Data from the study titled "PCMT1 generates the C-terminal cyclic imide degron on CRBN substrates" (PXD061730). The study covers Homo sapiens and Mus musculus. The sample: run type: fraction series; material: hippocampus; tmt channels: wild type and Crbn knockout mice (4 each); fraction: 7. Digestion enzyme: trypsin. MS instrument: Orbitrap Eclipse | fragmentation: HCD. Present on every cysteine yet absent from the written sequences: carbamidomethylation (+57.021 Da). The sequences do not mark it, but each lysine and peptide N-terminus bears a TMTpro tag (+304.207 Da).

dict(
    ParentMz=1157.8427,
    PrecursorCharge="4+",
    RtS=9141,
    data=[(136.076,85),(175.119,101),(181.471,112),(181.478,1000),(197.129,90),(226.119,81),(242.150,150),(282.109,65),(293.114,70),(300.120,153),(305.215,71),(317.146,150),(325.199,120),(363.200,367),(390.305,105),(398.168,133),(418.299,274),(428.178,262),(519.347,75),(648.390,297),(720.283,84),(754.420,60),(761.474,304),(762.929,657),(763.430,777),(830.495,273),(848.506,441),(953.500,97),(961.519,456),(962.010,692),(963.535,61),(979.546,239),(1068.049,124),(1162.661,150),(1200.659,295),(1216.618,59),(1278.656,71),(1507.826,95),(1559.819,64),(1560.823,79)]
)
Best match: ITELSMPSDQYELQLQNSIPDPQGDPARPVAILTQDTSR
Est. probability: 0.90
Modifications: only the fixed ones; Molecular formula: C193[13C]7H324N52[15N]2O69S; Bond coverage: 11 of 38; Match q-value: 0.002; Protein match: Nuclear pore membrane glycoprotein 210 (Nup210, Q9QY81); Protein positions: 271-309; Order taken from the database: P7-D9, Q10-D25, P26-R28, P29-D36, T37-S38
Peak labels: 763.43 y14++ M+1; 762.93 y14++; 848.51 b5; 363.20 y3; 761.47 b4; 648.39 b3; 1200.66 y11; 418.30 b1; 830.50 b5-H2O; 428.18 internal PSDQ; 979.55 b6; 300.12 internal PSD; 242.15 internal LQ; 398.17 internal DPQG; 325.20 internal PAR; 390.31 a1; 175.12 y1; 1507.83 y14-NH3; 197.13 internal PV; 136.08 Y immonium; 720.28 internal PSDQYE; 226.12 internal PQ; 519.35 b2; 1278.66 b9; 305.22 tag ion; 293.11 internal YE; 282.11 internal PSD-H2O; 754.42 y14-NH3++